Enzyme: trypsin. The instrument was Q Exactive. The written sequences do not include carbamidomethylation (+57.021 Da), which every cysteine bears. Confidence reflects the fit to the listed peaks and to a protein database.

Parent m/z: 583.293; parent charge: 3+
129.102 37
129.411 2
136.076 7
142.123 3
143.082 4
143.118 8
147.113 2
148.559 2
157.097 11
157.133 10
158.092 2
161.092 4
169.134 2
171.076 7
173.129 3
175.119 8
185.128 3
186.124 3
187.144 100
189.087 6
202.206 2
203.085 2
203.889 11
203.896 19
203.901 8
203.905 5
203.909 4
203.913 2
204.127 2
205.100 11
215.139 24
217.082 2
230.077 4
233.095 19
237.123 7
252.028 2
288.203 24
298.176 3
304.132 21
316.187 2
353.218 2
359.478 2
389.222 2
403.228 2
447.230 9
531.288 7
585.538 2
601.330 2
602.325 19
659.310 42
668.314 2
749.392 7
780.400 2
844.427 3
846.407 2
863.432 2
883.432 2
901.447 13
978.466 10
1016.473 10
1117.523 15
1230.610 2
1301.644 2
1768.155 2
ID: TLTMAITDGGKPDNTGR 0.99
Modified residues: none; Monoisotopic mass: 1746.8570 Da; Explained intensity: 57%; Backbone bonds with an ion: 11 of 16
Ions assigned:
internal-AI-CO	157.133
y1-NH3	158.092
y1	175.119
internal-AI	185.128
internal-GK	186.124
a2	187.144
internal-TD-CO	189.087
internal-MA	203.085
internal-TM-CO	205.100
b2	215.139
internal-TD	217.082
internal-DN	230.077
internal-TM	233.095
b3-H2O	298.176
internal-TMA	304.132
b3	316.187
b4	447.230
y6	659.310
y8	844.427
y9-H2O	883.432
y9	901.447
y10	1016.473
y11	1117.523
y12	1230.610
b13	1301.644